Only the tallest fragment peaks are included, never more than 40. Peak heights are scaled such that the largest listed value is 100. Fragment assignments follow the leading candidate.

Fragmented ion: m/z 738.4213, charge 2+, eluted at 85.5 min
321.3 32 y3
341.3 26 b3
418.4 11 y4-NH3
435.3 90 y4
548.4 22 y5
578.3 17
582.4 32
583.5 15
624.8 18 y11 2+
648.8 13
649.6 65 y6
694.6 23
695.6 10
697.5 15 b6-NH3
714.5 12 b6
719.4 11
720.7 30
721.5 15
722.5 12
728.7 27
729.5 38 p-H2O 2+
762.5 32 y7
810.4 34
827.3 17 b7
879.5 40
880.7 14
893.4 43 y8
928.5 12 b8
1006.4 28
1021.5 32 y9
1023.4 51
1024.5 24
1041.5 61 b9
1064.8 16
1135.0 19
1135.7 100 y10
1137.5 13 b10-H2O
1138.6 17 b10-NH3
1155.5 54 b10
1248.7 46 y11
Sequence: NLINQMLTINPAK(+6) (0.99)
Elemental formula: C58[13C]6H112N18O19S
Error: +0.5 ppm
Explained intensity: 64%
Bonds covered: 9 of 12
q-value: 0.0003
Stretches of unproven order: N1-L2, P11-K13

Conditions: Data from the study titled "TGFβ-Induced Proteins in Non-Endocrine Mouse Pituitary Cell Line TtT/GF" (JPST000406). The origin of the sample is Mus musculus. The protease here was trypsin. The instrument used was LTQ Orbitrap. Fragment m/z values are accurate only to about 0.5.